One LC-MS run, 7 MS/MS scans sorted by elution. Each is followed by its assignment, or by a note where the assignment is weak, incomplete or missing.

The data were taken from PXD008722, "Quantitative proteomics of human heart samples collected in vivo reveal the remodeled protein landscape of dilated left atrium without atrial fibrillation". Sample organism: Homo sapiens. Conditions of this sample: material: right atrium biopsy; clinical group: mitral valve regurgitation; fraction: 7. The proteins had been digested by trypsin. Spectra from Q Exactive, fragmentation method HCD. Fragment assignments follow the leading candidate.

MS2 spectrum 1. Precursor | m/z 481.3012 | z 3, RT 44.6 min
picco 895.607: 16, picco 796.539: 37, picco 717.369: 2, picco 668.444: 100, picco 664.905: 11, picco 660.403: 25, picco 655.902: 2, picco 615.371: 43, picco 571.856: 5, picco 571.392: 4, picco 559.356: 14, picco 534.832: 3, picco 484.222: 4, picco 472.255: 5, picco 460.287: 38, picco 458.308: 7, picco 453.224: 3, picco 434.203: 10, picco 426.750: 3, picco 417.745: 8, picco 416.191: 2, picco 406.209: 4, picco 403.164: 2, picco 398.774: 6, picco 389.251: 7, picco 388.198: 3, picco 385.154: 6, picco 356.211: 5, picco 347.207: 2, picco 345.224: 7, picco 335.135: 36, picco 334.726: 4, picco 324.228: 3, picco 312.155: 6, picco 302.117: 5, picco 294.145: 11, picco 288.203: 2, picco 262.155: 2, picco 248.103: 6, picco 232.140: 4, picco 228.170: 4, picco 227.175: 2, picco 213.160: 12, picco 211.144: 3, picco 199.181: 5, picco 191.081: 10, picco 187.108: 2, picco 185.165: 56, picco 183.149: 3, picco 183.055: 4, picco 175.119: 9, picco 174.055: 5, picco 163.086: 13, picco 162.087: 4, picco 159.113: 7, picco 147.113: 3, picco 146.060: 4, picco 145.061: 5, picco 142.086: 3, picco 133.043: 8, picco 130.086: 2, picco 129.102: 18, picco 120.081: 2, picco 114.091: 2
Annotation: 175.119 -> y1+ | 232.140 -> y2+ | 345.224 -> y3+ | 458.308 -> y4+ | 571.392 -> y5+ | 668.444 -> y6+ | 334.726 -> y6++ | 796.539 -> y7+ | 398.774 -> y7++ | 895.607 -> y8+ | 571.856 -> y10++ | 615.371 -> y11++ | 664.905 -> y12++ | 213.160 -> b2+ | 534.832 -> y9-NH3++ | 655.902 -> y12-H2O++ | 185.165 -> a2+ | 145.061 -> int(SG) | 159.113 -> int(VS-CO) | 183.149 -> int(PI-CO) | 187.108 -> int(VS) | 199.181 -> int(II-CO) | 211.144 -> int(PI) | 227.175 -> int(II) | 228.170 -> int(VK) | 248.103 -> int(GW[Trp->Kynurenin]) | 324.228 -> int(PII) | 335.135 -> int(SGW[Trp->Kynurenin]) | 434.203 -> int(VSGW[Trp->Kynurenin])
Hits:
1. LVSGW[Trp->Kynurenin]VKPIIIGR | 90%
Modifications: oxidation to kynurenine on W5 | Mass error: +0.1 ppm | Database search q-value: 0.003 | Protein: Isocitrate dehydrogenase [NADP] cytoplasmic (IDH1, O75874) | Protein's organism: Homo sapiens

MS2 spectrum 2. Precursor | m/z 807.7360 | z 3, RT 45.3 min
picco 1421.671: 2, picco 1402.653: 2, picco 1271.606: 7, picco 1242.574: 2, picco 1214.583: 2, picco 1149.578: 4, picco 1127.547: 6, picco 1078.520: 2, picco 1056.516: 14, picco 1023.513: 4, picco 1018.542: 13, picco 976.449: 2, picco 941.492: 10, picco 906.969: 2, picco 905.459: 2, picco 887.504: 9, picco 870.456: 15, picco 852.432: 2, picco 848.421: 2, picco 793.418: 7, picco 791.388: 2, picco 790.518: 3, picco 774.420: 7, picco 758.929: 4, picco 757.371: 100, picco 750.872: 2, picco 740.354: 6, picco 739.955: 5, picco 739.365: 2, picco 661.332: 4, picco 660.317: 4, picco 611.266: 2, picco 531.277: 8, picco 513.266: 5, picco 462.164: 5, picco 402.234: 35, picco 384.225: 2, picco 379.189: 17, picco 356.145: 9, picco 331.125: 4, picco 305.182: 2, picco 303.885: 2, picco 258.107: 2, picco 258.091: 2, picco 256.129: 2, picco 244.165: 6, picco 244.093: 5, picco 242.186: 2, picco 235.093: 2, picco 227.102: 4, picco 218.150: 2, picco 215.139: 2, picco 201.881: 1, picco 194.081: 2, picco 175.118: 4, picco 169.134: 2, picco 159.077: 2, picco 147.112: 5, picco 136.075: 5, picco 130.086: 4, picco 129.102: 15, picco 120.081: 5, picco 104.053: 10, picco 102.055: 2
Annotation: 147.112 -> y1+ | 218.150 -> y2+ | 305.182 -> y3+ | 402.234 -> y4+ | 531.277 -> y5+ | 660.317 -> y6+ | 757.371 -> y7+ | 379.189 -> y7++ | 870.456 -> y8+ | 941.492 -> y9+ | 1056.516 -> y10+ | 1127.547 -> y11+ | 1214.583 -> y12+ | 1271.606 -> y13+ | 1402.653 -> y14+ | 242.186 -> b2+ | 661.332 -> b6+ | 774.420 -> b7+ | 887.504 -> b8+ | 1018.542 -> b9+ | 1149.578 -> b10+ | 740.354 -> b14++ | 129.102 -> y1-H2O+ | 130.086 -> y1-NH3+ | 384.225 -> y4-H2O+ | 513.266 -> y5-H2O+ | 739.365 -> y7-H2O+ | 159.077 -> int(SA) | 215.139 -> int(TL) | 227.102 -> int(PE) | 256.129 -> int(PSA) | 258.107 -> int(ADA) | 331.125 -> int(GSAD) | 356.145 -> int(PEE) | 611.266 -> int(PEEPSA) | 102.055 -> Imm-E | 104.053 -> Imm-M
Hits:
1. IKNGM[Oxidation]TLLMMGSADALPEEPSAK as its M+1 isotope | 99%
Modifications: oxidation on M5 | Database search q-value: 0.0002 | Protein: Ubiquitin carboxyl-terminal hydrolase 14 (USP14, P54578) | Protein's organism: Homo sapiens

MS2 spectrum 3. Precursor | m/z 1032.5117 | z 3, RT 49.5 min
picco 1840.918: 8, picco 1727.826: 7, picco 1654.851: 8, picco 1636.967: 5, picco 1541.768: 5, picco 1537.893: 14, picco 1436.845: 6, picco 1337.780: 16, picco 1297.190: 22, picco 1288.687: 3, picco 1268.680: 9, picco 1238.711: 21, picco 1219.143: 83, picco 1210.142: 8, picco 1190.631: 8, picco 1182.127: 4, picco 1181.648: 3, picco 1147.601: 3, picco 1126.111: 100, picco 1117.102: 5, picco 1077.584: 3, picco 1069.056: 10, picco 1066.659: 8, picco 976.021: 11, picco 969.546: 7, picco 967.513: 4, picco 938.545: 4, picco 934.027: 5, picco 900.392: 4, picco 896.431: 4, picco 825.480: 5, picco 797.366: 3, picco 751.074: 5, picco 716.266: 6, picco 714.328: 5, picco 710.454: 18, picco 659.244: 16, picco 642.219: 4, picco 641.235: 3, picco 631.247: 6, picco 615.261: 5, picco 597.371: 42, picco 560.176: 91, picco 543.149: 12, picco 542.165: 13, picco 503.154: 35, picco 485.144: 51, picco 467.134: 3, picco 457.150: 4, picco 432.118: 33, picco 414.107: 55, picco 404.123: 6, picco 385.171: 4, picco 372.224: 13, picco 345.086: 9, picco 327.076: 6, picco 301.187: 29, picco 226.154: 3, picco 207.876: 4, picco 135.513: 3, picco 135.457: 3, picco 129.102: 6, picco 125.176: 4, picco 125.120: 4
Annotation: 301.187 -> y3+ | 372.224 -> y4+ | 597.371 -> y6+ | 710.454 -> y7+ | 825.480 -> y8+ | 1066.659 -> y10+ | 1238.711 -> y12+ | 1337.780 -> y13+ | 1436.845 -> y14+ | 1537.893 -> y15+ | 1636.967 -> y16+ | 934.027 -> y18++ | 969.546 -> y19++ | 1077.584 -> y21++ | 1126.111 -> y22++ | 1190.631 -> y23++ | 1219.143 -> y24++ | 1268.680 -> y25++ | 1297.190 -> y26++ | 345.086 -> b3+ | 432.118 -> b4+ | 503.154 -> b5+ | 560.176 -> b6+ | 659.244 -> b7+ | 716.266 -> b8+ | 129.102 -> y1-H2O+ | 1117.102 -> y22-H2O++ | 1182.127 -> y23-NH3++ | 1210.142 -> y24-H2O++ | 327.076 -> b3-H2O+ | 414.107 -> b4-H2O+ | 485.144 -> b5-H2O+ | 542.165 -> b6-H2O+ | 543.149 -> b6-NH3+ | 641.235 -> b7-H2O+ | 642.219 -> b7-NH3+ | 404.123 -> a4+ | 631.247 -> a7+ | 226.154 -> int(PK) | 385.171 -> int(PSEA) | 615.261 -> int(PSEATE)
Hits:
1. C[Pyro-carbamidomethyl]SNSAGVGEPSEATEVTVVGDKLDIPKAPGK | 70%
2. something unlisted | 30%

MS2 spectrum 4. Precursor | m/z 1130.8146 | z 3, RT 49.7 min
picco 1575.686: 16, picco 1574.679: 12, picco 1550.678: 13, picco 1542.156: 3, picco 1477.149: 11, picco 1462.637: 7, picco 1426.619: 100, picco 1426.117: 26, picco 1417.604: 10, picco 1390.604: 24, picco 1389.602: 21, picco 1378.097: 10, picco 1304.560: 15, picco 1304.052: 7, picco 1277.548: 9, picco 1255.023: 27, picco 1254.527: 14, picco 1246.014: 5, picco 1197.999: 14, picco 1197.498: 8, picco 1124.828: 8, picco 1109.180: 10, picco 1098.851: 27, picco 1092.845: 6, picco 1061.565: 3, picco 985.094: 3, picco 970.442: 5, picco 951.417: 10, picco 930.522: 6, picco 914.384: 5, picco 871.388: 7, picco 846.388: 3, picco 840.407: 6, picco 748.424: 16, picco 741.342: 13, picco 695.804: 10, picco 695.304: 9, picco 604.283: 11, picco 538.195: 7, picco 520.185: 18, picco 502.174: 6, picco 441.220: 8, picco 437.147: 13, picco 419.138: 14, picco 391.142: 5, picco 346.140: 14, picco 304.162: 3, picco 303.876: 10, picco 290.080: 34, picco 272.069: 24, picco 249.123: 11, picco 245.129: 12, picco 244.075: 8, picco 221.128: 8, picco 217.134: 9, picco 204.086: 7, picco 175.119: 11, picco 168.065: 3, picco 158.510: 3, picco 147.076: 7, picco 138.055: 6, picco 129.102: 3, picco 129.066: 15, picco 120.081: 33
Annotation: 175.119 -> y1+ | 304.162 -> y2+ | 441.220 -> y3+ | 604.283 -> y4+ | 741.342 -> y5+ | 840.407 -> y6+ | 1389.602 -> y10+ | 695.304 -> y10++ | 1574.679 -> y12+ | 1197.498 -> y19++ | 1254.527 -> y20++ | 1304.052 -> y21++ | 1426.117 -> y23++ | 290.080 -> b2+ | 437.147 -> b3+ | 538.195 -> b4+ | 1246.014 -> y20-NH3++ | 1417.604 -> y23-NH3++ | 272.069 -> b2-H2O+ | 419.138 -> b3-H2O+ | 520.185 -> b4-H2O+ | 120.081 -> Imm-F | 695.804 -> y10++ M+1 | 1197.999 -> y19++ M+1 | 1255.023 -> y20++ M+1 | 1304.560 -> y21++ M+1 | 1390.604 -> y10+ M+1 | 1426.619 -> y23++ M+1 | 1575.686 -> y12+ M+1
Hits:
1. EC[Carbamidomethyl]FTPFVNGSFFEHDGQPYC[Carbamidomethyl]EVHYHER as its M+2 isotope | 75%
2. EC[Carbamidomethyl]FTPFVN[Deamidated]GSFFEHDGQPYC[Carbamidomethyl]EVHYHER as its M+1 isotope | 25%
Protein: Paxillin (PXN, P49023) | Protein's organism: Homo sapiens

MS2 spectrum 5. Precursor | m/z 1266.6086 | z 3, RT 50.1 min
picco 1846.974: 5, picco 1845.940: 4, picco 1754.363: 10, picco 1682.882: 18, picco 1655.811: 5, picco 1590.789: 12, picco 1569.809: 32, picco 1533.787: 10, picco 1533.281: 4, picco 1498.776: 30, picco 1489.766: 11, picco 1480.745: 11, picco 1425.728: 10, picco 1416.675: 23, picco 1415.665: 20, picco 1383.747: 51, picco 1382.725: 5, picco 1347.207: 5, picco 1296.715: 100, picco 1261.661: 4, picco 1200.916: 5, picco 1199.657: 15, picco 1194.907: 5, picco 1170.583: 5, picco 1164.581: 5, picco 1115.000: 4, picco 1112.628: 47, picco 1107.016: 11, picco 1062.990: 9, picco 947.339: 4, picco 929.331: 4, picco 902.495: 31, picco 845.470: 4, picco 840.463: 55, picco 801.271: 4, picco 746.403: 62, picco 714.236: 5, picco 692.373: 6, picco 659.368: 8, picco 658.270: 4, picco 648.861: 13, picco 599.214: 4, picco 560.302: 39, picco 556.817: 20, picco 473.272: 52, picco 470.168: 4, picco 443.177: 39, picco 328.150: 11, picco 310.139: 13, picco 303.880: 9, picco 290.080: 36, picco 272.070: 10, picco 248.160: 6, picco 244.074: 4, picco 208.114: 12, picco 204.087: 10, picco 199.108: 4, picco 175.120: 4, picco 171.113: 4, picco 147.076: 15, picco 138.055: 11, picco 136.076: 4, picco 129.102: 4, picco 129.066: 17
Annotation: 248.160 -> y2+ | 473.272 -> y4+ | 560.302 -> y5+ | 659.368 -> y6+ | 746.403 -> y7+ | 845.470 -> y8+ | 902.495 -> y9+ | 1112.628 -> y11+ | 556.817 -> y11++ | 1199.657 -> y12+ | 1296.715 -> y13+ | 648.861 -> y13++ | 1383.747 -> y14+ | 692.373 -> y14++ | 1498.776 -> y15+ | 1569.809 -> y16+ | 1682.882 -> y17+ | 1845.940 -> y18+ | 1425.728 -> y29++ | 1489.766 -> y31++ | 1533.281 -> y32++ | 1590.789 -> y33++ | 1754.363 -> y36++ | 290.080 -> b2+ | 947.339 -> b9+ | 129.102 -> y1-H2O+ | 1480.745 -> y15-H2O+ | 272.070 -> b2-H2O+ | 470.168 -> b4-H2O+ | 599.214 -> b5-H2O+ | 714.236 -> b6-H2O+ | 801.271 -> b7-H2O+ | 929.331 -> b9-H2O+ | 129.066 -> int(GA) | 171.113 -> int(LG) | 199.108 -> int(PT) | 310.139 -> int(PTE-H2O) | 328.150 -> int(PTE) | 443.177 -> int(PTED) | 136.076 -> Imm-Y | 1533.787 -> y32++ M+1
Hits:
1. EC[Carbamidomethyl]PTEDSGASATASSKGTLTYLADSPSPLGVSVSPQTK as its M+1 isotope | 99%
Modifications: carbamidomethylation on C2 | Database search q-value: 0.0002 | Protein: Nascent polypeptide-associated complex subunit alpha, muscle-specific form (NACA, E9PAV3) | Protein's organism: Homo sapiens

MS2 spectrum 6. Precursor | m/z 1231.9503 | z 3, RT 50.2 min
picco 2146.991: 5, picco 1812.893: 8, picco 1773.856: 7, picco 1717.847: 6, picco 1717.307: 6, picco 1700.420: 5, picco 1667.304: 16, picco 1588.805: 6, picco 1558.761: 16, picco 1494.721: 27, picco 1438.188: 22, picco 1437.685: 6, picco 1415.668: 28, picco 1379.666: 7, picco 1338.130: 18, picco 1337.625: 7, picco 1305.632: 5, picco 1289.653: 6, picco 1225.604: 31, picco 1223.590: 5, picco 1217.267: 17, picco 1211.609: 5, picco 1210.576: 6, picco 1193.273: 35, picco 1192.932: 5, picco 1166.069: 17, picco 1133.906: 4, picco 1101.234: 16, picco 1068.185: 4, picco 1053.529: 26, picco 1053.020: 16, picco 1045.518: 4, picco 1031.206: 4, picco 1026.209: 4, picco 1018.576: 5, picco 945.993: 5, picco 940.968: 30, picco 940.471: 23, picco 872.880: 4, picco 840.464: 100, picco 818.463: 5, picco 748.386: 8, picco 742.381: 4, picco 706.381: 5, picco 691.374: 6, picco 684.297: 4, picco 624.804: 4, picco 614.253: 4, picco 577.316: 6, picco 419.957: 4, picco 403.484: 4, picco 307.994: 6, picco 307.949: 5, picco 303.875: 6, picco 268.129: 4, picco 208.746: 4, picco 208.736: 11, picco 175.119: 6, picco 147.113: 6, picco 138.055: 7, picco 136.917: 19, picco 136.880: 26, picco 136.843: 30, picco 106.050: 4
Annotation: 147.113 -> y1+ | 577.316 -> y5+ | 818.463 -> y7+ | 1018.576 -> y9+ | 1812.893 -> y16+ | 1289.653 -> y23++ | 1192.932 -> y32+++ | 1211.609 -> b11+ | 748.386 -> b13++ | 940.471 -> b17++ | 1053.020 -> b19++ | 1166.069 -> b21++ | 1337.625 -> b24++ | 1437.685 -> b26++ | 1379.666 -> b25-NH3++ | 1225.604 -> p-NH3+++ | 940.968 -> b17++ M+1 | 1053.529 -> b19++ M+1 | 1193.273 -> y32+++ M+1 | 1338.130 -> b24++ M+1 | 1438.188 -> b26++ M+1
Hits:
1. DFEPERVVAAPQRPGTEPQPEMPDTVLQSETLK as its M+2 isotope | 90%
Modifications: none | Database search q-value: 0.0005 | Protein: Mitochondrial proton/calcium exchanger protein (LETM1, O95202) | Protein's organism: Homo sapiens

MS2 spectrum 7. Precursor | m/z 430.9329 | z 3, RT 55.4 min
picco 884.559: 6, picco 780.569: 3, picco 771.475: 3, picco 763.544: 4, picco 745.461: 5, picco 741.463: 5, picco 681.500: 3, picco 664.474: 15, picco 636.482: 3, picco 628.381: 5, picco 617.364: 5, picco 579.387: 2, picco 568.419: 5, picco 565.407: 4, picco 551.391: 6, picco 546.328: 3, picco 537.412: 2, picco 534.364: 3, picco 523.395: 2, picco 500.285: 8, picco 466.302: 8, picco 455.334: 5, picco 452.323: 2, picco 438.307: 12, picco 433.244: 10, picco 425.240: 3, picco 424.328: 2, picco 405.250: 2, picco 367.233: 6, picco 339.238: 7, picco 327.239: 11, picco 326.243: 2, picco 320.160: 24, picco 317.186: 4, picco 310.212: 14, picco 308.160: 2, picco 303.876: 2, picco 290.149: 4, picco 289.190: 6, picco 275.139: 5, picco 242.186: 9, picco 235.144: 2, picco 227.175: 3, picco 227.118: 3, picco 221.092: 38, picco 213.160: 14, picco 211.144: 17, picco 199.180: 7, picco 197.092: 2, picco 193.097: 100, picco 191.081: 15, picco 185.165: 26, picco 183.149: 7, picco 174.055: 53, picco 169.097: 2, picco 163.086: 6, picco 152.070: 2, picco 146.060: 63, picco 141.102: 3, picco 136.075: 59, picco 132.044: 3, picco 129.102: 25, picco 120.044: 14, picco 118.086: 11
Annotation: 118.086 -> y1+ | 308.160 -> y2+ | 617.364 -> y5+ | 745.461 -> y6+ | 221.092 -> b2+ | 320.160 -> b3+ | 433.244 -> b4+ | 546.328 -> b5+ | 771.475 -> b7+ | 884.559 -> b8+ | 290.149 -> y2-H2O+ | 193.097 -> a2+ | 405.250 -> a4+ | 310.212 -> int(PLV) | 326.243 -> int(VII) | 339.238 -> int(IKP) | 438.307 -> int(KPLV) | 452.323 -> int(IIKP) | 500.285 -> int(PLVW[Trp->Kynurenin]) | 136.075 -> Imm-Y
Hits:
1. GYVIIKPLVW[Trp->Kynurenin]V | 90%
Modifications: oxidation to kynurenine on W10 | Mass error: +1.6 ppm | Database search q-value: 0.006 | Protein: Serum amyloid P-component (APCS, P02743) | Protein's organism: Homo sapiens